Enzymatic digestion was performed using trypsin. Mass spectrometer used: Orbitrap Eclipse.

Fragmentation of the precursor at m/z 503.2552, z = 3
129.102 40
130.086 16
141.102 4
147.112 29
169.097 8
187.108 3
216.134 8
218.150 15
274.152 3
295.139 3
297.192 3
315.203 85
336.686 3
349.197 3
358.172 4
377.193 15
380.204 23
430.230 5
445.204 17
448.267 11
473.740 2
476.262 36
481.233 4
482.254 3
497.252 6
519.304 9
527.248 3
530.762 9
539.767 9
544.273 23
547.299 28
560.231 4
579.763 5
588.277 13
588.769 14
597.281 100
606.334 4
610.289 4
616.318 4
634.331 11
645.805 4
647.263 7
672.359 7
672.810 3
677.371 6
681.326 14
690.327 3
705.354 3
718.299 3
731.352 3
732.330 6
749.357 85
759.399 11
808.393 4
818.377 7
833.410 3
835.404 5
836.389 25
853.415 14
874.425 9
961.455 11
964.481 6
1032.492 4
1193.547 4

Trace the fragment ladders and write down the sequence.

The uncharged mass of the precursor at m/z 503.2552 (3+) is 1506.744 Da.

Starting from water plus a proton (19.018), the y series reads from the C-terminus:
y1 147.112: +128.094 = K
y2 218.150: +71.038 = A
y3 315.203: +97.053 = P
y4 430.230: +115.027 = D
y5 544.273: +114.043 = N
y7 759.399: +215.126 = tentatively K + S, order unknown
y8 874.425: +115.026 = D
y9 961.455: +87.030 = S
y10 1032.492: +71.037 = A
From the last y ion up to MH+: 475.26 = a stretch that the mass alone does not identify

Reading from the N-terminal end, the b series starts at a proton (1.007):
b 377.193: +376.186 = a stretch that the mass alone does not identify
b 476.262: +99.069 = V
b 547.299: +71.037 = A
b 634.331: +87.032 = S
b 749.357: +115.026 = D
b 836.389: +87.032 = S
b 964.481: +128.092 = K
b 1193.547: +229.066 = tentatively D + N, order unknown
Going from the last b ion to the whole peptide (MH+ minus water): 296.19 = a stretch that the mass alone does not identify

So far the sequence reads <376.186>VASDSKNDPAK, with masses in place of the unread parts.

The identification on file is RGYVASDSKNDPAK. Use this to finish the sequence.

RGY weighs 376.186, for the gap of 376.186.
Its calculated mass is 1506.743 Da, and the precursor gives 1506.744.

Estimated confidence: confident, 99%
Peaks accounted for:
129.102,y1-H2O
130.086,y1-NH3
141.102,internal PA-CO
147.112,y1
169.097,internal PA
216.134,internal SK
218.150,y2
274.152,b5++
297.192,y3-H2O
315.203,y3
336.686,y6++
349.197,a3
358.172,internal KND
377.193,b3
380.204,y7++
430.230,y4
445.204,internal DSKN
448.267,a4
473.740,b9-H2O++
476.262,b4
481.233,y9++
497.252,precursor-H2O+++
519.304,a5
527.248,y5-NH3
530.762,b10-H2O++
539.767,b10++
544.273,y5
547.299,b5
588.277,b11-H2O++
588.769,b11-NH3++
597.281,b11++
606.334,a6
616.318,b6-H2O
634.331,b6
645.805,b12++
672.810,b13-NH3++
681.326,b13++
731.352,b7-H2O
732.330,b7-NH3
749.357,b7
759.399,y7
808.393,a8
818.377,b8-H2O
836.389,b8
874.425,y8
961.455,y9
964.481,b9
1032.492,y10
1193.547,b11